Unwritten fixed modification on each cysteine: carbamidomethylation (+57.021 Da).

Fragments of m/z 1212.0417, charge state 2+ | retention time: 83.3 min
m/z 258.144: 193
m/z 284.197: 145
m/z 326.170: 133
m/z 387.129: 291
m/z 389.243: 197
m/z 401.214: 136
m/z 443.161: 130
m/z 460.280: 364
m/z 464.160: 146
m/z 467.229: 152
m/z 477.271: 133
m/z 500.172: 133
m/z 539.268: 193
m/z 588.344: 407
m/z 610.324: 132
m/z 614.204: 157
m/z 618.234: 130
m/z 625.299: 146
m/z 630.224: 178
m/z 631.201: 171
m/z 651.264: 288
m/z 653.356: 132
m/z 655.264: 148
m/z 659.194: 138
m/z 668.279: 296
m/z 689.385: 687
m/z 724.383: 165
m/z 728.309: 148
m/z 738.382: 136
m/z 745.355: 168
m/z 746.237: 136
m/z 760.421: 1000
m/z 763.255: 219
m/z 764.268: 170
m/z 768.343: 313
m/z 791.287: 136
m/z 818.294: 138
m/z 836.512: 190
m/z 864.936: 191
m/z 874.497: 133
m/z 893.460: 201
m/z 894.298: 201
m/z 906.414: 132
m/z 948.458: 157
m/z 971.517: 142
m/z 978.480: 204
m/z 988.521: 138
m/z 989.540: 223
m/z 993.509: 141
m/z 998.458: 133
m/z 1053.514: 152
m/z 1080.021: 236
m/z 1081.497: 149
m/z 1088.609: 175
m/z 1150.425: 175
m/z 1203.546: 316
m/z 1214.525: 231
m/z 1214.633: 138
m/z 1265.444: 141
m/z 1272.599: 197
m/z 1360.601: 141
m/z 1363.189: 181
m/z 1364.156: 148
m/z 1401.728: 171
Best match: NADMSEDMQQDAVDIATQALEK (99%)
Chemical formula: C97H159N27O41S2
Calculated mass: 2422.0628 Da
Precursor mass error: +2.5 ppm
Cleavages seen: 11 of 21
Precursor neutral mass: 2422.069 Da
Interpreted peaks:
y2-H2O: 258.14
y3: 389.24
y4: 460.28
y5: 588.34
b6-H2O: 630.22
b6-NH3: 631.20
y6: 689.39
b7-NH3: 746.24
y7: 760.42
b7: 763.26
b8: 894.30
y9-NH3: 971.52
y9: 988.52
b10: 1150.43
prec-NH3++: 1203.55
b11: 1265.44
y13: 1401.73

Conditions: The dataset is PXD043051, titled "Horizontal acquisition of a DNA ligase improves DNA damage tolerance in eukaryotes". Sample from Adineta vaga. Sample details: material: whole animal soluble protein extract. Protease: trypsin. Analysis was carried out on timsTOF Pro.